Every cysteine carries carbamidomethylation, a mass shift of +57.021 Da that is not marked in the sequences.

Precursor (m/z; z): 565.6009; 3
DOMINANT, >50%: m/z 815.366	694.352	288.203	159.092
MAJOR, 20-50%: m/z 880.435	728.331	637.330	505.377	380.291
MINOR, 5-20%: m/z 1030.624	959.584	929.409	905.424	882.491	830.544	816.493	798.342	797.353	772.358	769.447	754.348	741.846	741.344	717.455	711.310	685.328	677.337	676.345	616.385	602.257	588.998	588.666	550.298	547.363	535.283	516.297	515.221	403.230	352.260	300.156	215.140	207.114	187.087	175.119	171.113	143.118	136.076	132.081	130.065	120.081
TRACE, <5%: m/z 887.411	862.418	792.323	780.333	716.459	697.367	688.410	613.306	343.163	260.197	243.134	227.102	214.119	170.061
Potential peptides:
- [+43.0058]-GLERNDSWGSFDLR - very high
Molecular formula: C72H107N23O25
Share of listed intensity explained: 60%
Bond coverage: 11 of 13
Source protein: FMR1-interacting protein NUFIP2 (NUFIP2, Q7Z417)
Taxon: Homo sapiens
Precursor neutral mass: 1693.781 Da
Fragment assignments:
F immonium	120.081
W immonium	159.092
y1	175.119
b2	214.119
int LE-CO	215.140
int LE	243.134
y2	288.203
b3	343.163
y3	403.230
int ERND	515.221
y4	550.298
b5	613.306
y5	637.330
y6-H2O	676.345
y6	694.352
b6-NH3	711.310
b6	728.331
y12++	741.344
y12++ iso1	741.846
b7-H2O	797.353
b7-NH3	798.342
b7	815.366
y7-H2O	862.418
y7	880.435

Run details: Organism(s): Homo sapiens. Enzymatic digestion was performed using trypsin. Precursor fragmentation: HCD.